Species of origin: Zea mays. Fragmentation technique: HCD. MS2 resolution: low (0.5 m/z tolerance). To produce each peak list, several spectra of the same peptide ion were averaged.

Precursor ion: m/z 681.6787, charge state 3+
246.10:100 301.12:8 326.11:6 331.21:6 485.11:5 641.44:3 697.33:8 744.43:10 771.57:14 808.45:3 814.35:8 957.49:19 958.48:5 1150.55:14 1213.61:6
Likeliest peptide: C[Carbamidomethyl]IDLAQEKEPDIWNAIK (0.90)
Modified residues: carbamidomethylation on C1 | Formula: C90H143N23O29S | Matched intensity: 65% | Cleavages seen: 4 of 16 | Taxon: Zea mays | Stretches of unproven order: C1-L4, A5-E7, K8-D11, I12-N14, A15-K17
Assigned peaks: y3 at 331.21, y6 at 744.43, y10 at 1213.61, y13^2 at 771.57, b11-18^2 at 641.44, a2 at 246.10